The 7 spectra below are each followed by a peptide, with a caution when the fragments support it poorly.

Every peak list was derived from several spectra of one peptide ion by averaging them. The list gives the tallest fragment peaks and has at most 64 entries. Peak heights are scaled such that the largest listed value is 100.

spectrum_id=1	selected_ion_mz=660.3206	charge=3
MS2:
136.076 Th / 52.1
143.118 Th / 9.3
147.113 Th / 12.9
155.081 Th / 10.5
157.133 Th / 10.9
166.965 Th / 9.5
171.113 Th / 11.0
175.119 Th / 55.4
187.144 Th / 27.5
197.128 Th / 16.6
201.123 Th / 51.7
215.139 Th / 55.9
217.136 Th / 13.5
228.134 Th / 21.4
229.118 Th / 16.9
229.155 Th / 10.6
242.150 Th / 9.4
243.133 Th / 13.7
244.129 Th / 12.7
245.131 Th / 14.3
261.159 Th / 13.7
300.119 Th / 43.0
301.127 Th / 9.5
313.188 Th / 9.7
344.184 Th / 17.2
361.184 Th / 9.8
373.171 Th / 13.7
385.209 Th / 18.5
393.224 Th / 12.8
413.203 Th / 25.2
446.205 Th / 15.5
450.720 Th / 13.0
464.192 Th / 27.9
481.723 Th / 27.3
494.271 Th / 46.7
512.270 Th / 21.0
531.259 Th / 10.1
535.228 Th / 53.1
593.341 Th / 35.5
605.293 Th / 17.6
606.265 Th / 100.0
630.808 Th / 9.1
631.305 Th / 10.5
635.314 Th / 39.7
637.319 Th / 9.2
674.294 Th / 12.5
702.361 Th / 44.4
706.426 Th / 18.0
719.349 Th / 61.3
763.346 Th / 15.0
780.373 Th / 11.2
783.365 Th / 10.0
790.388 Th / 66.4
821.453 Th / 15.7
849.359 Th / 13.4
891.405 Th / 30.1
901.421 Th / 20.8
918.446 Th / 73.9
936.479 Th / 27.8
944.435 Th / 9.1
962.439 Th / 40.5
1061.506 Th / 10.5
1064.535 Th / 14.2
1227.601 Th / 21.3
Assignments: 175.119: y1 +R | 361.184: y3 +GE | 464.192: y4 +C | 535.228: y5 +A | 606.265: y6 +A | 719.349: y7 +L | 790.388: y8 +A | 918.446: y9 +Q | 763.346: b8 | 891.405: b9 +Q | 962.439: b10 +A | 1061.506: b11 +V | 901.421: y9-NH3 | 450.720: y9-H2O^2+ | 635.314: y13-H2O^2+ | 674.294: b7-H2O | 944.435: b10-H2O | 143.118: int. AV-CO | 171.113: int. AV | 228.134: int. VQ | 313.188: int. QAL
First choice: LPSCGFSAQAVQALAACGER
Reliability: 98%
Intensity explained: 44%

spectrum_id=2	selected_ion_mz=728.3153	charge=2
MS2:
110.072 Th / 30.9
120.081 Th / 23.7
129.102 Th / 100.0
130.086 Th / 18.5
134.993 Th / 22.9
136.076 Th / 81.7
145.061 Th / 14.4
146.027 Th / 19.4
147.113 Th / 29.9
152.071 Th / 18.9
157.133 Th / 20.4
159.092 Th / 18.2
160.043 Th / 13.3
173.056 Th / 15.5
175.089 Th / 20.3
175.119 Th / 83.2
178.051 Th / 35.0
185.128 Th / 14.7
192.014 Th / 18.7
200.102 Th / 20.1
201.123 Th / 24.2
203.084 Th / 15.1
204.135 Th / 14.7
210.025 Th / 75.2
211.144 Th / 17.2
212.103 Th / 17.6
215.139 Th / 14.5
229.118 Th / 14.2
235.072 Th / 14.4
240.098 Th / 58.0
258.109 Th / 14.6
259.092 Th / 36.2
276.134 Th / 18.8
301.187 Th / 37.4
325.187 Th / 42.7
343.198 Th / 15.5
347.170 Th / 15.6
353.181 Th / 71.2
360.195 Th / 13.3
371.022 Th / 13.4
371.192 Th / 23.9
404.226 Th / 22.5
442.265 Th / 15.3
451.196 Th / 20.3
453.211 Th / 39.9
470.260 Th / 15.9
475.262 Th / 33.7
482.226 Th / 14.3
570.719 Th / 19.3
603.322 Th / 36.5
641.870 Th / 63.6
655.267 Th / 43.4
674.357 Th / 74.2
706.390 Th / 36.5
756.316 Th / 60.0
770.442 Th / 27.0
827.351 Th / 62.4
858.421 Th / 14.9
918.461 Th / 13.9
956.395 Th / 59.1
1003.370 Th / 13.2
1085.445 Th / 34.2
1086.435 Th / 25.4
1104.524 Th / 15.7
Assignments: 175.119: y1 +R | 453.211: y3 +YD | 655.267: y5 +SD | 756.316: y6 +T | 827.351: y7 +A | 956.395: y8 +E | 1085.445: y9 +E | 258.109: b2 +Q(deam)Q | 371.192: b3 +I | 240.098: b2-H2O | 353.181: b3-H2O | 482.226: b4-H2O | 343.198: a3 | 136.076: immonium Y | 1086.435: y9 M+1
First choice: Q(deam)QIEEATSDYDR
Reliability: 80%
Next best: QQ(deam)IEEATSDYDR (confidence 15%)

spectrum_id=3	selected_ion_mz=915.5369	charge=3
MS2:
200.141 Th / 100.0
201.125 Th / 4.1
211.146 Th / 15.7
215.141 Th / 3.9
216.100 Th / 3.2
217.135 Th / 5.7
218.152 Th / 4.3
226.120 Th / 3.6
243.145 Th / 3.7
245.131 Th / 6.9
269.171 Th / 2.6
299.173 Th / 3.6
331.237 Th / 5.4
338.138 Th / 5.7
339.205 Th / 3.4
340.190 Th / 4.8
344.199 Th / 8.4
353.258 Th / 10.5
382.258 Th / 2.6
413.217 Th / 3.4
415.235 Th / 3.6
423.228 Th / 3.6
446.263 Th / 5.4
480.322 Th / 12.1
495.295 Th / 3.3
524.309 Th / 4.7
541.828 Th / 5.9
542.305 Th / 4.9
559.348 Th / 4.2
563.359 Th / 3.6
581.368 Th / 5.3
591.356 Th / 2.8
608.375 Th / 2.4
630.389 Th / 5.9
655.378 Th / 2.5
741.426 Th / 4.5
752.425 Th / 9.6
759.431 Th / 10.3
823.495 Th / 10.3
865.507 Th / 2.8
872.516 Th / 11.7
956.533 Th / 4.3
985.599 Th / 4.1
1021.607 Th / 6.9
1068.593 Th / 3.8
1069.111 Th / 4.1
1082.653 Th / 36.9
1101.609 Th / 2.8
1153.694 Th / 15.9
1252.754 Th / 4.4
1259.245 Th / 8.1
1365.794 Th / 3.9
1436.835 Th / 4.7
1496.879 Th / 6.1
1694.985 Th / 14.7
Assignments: 218.152: y2 +AK | 331.237: y3 +I | 446.263: y4 +D | 559.348: y5 +L | 630.389: y6 +A | 759.431: y7 +E | 872.516: y8 +L | 985.599: y9 +L | 1082.653: y10 +P | 541.828: y10^2+ | 1153.694: y11 +A | 1252.754: y12 +V | 1496.879: y14 +PF | 1694.985: y16 +PT | 1069.111: y20^2+ | 1259.245: y24^2+ | 495.295: b5 | 608.375: b6 +L | 201.125: y2-NH3 | 741.426: y7-H2O | 200.141: a2 | 211.146: int. LP | 216.100: int. TN | 217.135: int. PF-CO | 243.145: int. NK | 245.131: int. PF | 344.199: int. TNK | 415.235: int. PFVA | 480.322: int. PLGLV | 524.309: int. PLLEA | 542.305: int. PTPFV | 581.368: int. PLGLVT
First choice: (cam)-GLPLGLVTNKPTPFVAPLLEALDIAK
Reliability: 99%
Intensity explained: 76%

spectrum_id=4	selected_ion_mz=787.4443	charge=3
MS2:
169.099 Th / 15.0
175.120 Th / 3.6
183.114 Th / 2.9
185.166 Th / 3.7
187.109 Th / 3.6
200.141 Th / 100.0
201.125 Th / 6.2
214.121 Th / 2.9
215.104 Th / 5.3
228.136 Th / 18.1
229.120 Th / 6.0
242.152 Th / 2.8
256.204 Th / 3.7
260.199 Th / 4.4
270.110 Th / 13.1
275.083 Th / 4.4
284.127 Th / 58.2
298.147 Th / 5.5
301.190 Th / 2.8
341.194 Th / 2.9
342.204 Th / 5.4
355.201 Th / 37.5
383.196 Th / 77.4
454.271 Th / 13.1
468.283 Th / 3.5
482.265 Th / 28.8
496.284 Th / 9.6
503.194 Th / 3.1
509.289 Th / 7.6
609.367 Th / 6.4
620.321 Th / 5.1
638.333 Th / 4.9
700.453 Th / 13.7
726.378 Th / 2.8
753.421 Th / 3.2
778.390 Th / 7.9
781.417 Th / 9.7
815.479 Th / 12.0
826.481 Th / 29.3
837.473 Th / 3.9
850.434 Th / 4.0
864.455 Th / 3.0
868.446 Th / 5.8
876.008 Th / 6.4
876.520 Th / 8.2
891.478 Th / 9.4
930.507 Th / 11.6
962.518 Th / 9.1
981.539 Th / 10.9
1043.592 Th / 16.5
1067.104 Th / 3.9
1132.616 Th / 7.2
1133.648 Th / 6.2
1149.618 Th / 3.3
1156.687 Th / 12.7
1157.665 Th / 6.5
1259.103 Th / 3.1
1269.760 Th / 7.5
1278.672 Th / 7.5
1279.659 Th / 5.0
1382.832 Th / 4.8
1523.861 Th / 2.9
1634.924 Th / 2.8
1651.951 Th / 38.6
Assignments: 260.199: y2 +LK | 700.453: y6 | 815.479: y7 +D | 930.507: y8 +D | 1043.592: y9 +L | 1156.687: y10 +L | 1269.760: y11 +L | 1651.951: y15 | 826.481: y15^2+ | 876.008: y16^2+ +V | 1067.104: y20^2+ | 228.136: b2 +(cam)-GL | 1634.924: y15-NH3 | 200.141: a2 | 270.110: int. PGD | 284.127: int. PAD | 342.204: int. DIL | 383.196: int. PADV | 482.265: int. PADVV | 496.284: int. PGDIL | 609.367: int. PGDILL | 876.520: y16^2+ M+1
First choice: (cam)-GLPADVVPGDILLLDDGRVQLK
Reliability: 99%
Intensity explained: 65%

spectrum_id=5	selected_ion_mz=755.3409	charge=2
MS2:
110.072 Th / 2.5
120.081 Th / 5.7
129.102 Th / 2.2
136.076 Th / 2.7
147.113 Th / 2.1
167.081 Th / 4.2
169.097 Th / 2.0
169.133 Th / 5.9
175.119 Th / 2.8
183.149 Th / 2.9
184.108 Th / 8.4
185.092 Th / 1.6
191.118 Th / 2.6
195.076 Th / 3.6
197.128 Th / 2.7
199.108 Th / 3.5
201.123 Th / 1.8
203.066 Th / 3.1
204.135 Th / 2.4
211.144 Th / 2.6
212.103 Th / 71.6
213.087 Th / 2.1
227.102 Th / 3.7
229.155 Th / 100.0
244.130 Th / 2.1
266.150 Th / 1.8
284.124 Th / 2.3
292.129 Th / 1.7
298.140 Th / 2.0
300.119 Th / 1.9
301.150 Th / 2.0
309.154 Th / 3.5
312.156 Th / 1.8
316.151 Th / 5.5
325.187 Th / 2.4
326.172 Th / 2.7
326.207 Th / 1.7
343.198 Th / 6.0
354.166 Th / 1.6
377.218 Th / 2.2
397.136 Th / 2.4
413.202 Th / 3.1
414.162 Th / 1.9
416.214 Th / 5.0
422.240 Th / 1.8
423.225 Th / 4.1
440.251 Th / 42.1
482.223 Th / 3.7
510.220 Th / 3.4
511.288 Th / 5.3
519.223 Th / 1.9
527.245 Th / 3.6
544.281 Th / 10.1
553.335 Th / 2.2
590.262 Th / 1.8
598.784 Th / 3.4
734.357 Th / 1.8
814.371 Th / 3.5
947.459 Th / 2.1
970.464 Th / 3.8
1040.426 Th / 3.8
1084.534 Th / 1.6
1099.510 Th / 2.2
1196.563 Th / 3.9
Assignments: 147.113: y1 +K | 204.135: y2 +G | 416.214: y4 +PD | 519.223: y5 +C | 590.262: y6 +A | 1040.426: y10 | 129.102: y1-H2O | 301.150: y3-H2O | 169.097: b2-H2O
First choice: VSSPVSTMMACPDGK
Reliability: 90%
Intensity explained: 6%

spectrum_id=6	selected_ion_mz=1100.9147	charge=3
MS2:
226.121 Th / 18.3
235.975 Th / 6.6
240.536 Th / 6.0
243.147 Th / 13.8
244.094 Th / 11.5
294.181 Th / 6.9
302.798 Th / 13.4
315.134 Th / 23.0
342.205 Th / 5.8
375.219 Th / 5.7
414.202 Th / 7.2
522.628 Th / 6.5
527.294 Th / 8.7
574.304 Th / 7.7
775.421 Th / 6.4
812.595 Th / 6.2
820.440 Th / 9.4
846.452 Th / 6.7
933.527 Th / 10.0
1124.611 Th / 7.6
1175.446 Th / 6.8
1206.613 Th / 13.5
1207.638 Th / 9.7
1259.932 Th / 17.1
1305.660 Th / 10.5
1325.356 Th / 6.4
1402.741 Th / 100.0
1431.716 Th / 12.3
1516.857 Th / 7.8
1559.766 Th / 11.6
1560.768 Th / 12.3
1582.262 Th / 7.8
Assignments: 574.304: y5 | 820.440: y7 +FV | 933.527: y8 +I | 1206.613: y11 +GTD | 1402.741: y13 +PV | 243.147: b2 +NK | 226.121: b2-NH3 | 244.094: int. EN
First choice: NKPEAQFQLM(ox)NLLS(ac)LLPVGTDIFVVGENR
Reliability: 90%
Intensity explained: 46%

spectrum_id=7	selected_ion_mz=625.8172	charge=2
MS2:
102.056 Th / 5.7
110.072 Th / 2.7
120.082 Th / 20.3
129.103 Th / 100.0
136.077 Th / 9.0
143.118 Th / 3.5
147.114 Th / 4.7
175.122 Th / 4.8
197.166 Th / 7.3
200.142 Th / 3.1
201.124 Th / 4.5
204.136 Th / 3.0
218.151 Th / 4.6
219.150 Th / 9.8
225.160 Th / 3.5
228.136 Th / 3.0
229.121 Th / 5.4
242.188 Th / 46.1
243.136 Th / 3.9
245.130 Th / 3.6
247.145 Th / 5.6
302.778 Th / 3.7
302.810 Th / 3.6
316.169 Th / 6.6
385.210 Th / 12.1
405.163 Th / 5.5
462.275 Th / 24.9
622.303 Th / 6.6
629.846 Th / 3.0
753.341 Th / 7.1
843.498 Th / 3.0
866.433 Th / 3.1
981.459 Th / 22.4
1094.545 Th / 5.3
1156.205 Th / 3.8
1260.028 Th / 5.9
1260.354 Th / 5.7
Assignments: 147.114: y1 +K | 218.151: y2 +A | 462.275: y4 +PF | 622.303: y5 +C(cam) | 753.341: y6 +M | 866.433: y7 +L | 981.459: y8 +D | 1094.545: y9 +I | 385.210: b3 +(cam)-VID | 200.142: y2-H2O | 201.124: y2-NH3 | 129.103: a1 | 242.188: a2 | 229.121: int. ID | 245.130: int. LM | 316.169: int. PFA | 405.163: int. LMC(cam) | 120.082: immonium F
First choice: (cam)-VIDLMC(cam)PFAK
Reliability: 99%
Intensity explained: 76%

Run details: The sample is from Escherichia coli. The fragments were produced by HCD.